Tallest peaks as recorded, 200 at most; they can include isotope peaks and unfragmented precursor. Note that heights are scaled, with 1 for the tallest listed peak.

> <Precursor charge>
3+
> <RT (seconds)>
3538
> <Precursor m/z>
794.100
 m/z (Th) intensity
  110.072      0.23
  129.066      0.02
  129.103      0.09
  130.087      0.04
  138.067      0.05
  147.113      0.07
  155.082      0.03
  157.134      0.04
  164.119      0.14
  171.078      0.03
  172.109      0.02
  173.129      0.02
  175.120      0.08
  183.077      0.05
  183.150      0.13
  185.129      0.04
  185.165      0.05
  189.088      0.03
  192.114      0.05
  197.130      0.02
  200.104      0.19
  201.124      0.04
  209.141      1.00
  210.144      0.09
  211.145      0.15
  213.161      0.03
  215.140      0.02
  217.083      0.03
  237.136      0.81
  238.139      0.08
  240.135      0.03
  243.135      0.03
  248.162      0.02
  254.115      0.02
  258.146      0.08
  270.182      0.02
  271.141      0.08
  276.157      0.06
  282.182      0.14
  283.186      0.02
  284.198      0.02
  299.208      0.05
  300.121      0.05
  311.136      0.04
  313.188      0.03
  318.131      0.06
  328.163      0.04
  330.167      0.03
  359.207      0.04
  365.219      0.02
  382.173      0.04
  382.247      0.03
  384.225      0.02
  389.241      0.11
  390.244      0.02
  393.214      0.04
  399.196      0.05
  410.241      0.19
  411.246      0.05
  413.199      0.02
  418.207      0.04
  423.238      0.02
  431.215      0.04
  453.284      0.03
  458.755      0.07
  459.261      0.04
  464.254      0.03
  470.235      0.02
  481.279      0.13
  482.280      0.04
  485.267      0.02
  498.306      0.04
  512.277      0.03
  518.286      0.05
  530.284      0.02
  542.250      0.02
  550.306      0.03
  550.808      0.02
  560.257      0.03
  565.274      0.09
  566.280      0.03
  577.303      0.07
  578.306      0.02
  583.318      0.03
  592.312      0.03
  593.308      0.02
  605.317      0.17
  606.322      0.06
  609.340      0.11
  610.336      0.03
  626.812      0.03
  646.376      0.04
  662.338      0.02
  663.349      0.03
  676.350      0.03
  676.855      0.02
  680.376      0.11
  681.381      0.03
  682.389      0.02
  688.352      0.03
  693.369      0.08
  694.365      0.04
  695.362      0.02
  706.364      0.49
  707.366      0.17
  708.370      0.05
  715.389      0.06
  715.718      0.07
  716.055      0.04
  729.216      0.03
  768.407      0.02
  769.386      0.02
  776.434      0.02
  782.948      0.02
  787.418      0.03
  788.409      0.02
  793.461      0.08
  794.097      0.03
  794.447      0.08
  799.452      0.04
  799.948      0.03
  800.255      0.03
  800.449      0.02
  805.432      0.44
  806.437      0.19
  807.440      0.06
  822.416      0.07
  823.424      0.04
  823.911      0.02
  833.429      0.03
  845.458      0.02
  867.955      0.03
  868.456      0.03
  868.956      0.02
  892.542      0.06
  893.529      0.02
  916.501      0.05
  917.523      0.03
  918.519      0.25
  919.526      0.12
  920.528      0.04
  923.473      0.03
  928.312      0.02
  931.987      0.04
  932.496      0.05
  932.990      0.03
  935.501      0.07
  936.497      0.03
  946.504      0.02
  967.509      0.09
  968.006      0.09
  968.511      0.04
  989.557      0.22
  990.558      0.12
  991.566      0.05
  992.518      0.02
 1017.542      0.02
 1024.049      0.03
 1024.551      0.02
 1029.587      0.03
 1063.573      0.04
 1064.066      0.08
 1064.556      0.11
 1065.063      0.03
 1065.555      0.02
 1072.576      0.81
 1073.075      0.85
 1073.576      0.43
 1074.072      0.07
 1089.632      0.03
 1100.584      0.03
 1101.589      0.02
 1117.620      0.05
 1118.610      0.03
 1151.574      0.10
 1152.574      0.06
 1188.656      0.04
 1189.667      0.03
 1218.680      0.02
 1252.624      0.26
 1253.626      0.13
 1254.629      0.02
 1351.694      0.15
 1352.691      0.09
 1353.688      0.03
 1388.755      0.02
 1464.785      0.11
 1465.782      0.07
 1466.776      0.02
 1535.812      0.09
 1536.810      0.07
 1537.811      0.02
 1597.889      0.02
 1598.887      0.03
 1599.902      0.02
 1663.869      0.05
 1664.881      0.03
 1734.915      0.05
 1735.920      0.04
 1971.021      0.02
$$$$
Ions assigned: y1 = 175.12, y3 = 418.21, y4 = 565.27, y5 = 693.37, y6 = 822.42, y7 = 935.50, y9 = 1151.57, y10 = 1252.62, y10²⁺ = 626.81, y11 = 1351.69, y11²⁺ = 676.35, y12 = 1464.79, y13 = 1535.81, y13²⁺ = 768.41, y14 = 1663.87, y15 = 1734.92, y15²⁺ = 867.96, y16²⁺ = 931.99, y17²⁺ = 967.51, y18²⁺ = 1024.05, y19²⁺ = 1072.58, y19³⁺ = 715.39, b2 = 237.14, b6 = 646.38, b7²⁺ = 359.21, b8 = 845.46, b8²⁺ = 423.24, b9 = 916.50, b9²⁺ = 458.76, b10 = 1029.59, y16-NH3²⁺ = 923.47, y19-H2O²⁺ = 1063.57, y19-NH3²⁺ = 1064.07, a2 = 209.14, parent³⁺ = 794.10, LA-CO internal = 157.13, TS-H2O internal = 171.08, AQ-CO internal = 172.11, VT-CO internal = 173.13, PL-CO internal = 183.15, LA internal = 185.13, LV-CO internal = 185.17, TS internal = 189.09, VP internal = 197.13, AQ internal = 200.10, VT internal = 201.12, PL internal = 211.15, LV internal = 213.16, EL-CO internal = 215.14, SE internal = 217.08, EK-H2O internal = 240.14, EL internal = 243.14, EK internal = 258.15, AQA internal = 271.14, PLA internal = 282.18, ALV internal = 284.20, TSE-H2O internal = 300.12, LAQ internal = 313.19, TSE internal = 318.13, QAQ internal = 328.16, SEL internal = 330.17, LAQA internal = 384.23, PLAQ internal = 410.24, TSEL internal = 431.22, PLAQA internal = 481.28, PLAQAQ internal = 609.34, imm. H = 110.07, a2 isotope = 210.14, b2 isotope = 238.14, PLA internal isotope = 283.19, PLAQ internal isotope = 411.25, b9²⁺ isotope = 459.26, PLAQA internal isotope = 482.28, y4 isotope = 566.28, y11²⁺ isotope = 676.86, y19³⁺ isotope = 715.72, y19³⁺ 2nd isotope = 716.06, y6 isotope = 823.42, y15²⁺ isotope = 868.46, y15²⁺ 2nd isotope = 868.96, y16²⁺ isotope = 932.50, y16²⁺ 2nd isotope = 932.99, y7 isotope = 936.50, y17²⁺ isotope = 968.01, y17²⁺ 2nd isotope = 968.51, y18²⁺ isotope = 1024.55, y19²⁺ isotope = 1073.08, y19²⁺ 2nd isotope = 1073.58, y19²⁺ 3rd isotope = 1074.07, y9 isotope = 1152.57, y10 isotope = 1253.63, y10 2nd isotope = 1254.63, y11 isotope = 1352.69, y11 2nd isotope = 1353.69, y12 isotope = 1465.78, y12 2nd isotope = 1466.78, y13 isotope = 1536.81, y13 2nd isotope = 1537.81, y14 isotope = 1664.88, y15 isotope = 1735.92
ID: HVPLAQAQALVTSELEKFQDR (confidence 0.90)
Mods: none; Bond coverage: 17 of 20; Neutral mass: 2379.278 Da; Residues the ladder does not order: H1-V2, S13-E14, Q19-D20

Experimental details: In terms of species, the sample is from Homo sapiens. The method of fragmentation was HCD.